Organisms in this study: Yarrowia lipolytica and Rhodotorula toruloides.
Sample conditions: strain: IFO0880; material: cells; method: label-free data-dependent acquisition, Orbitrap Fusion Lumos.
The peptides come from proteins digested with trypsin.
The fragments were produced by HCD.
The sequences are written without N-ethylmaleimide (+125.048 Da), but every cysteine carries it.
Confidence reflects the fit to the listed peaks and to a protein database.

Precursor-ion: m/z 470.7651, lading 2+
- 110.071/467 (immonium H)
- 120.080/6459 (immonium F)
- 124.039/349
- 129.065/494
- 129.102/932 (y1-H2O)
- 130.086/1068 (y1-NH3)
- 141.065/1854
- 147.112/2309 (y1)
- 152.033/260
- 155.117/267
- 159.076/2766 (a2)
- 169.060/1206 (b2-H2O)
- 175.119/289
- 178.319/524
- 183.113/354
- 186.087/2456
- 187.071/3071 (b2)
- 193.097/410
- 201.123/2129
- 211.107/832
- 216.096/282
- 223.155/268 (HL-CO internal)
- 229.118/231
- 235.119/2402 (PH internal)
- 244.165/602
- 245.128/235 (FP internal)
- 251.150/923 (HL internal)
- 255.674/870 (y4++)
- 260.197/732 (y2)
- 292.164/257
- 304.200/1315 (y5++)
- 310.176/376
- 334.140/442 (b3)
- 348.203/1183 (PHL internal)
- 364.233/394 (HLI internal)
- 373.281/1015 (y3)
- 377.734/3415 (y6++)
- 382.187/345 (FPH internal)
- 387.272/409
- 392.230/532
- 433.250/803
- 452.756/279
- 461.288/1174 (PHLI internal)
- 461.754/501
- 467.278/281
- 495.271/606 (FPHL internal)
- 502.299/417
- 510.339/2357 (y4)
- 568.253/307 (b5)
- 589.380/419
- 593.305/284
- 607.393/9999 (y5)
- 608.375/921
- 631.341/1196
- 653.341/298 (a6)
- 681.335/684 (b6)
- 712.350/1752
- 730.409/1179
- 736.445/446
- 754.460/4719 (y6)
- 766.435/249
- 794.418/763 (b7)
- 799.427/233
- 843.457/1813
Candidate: GQ[+0.9840]FPHLIK
Match confidence: probable
PTMs: deamidation on Q2 | Chemical formula: C45H69N11O11 | Calculated mass: 939.5178 Da | Precursor mass error: -2.3 ppm | Intensity explained: 69% | Backbone bonds with an ion: 6 of 7 | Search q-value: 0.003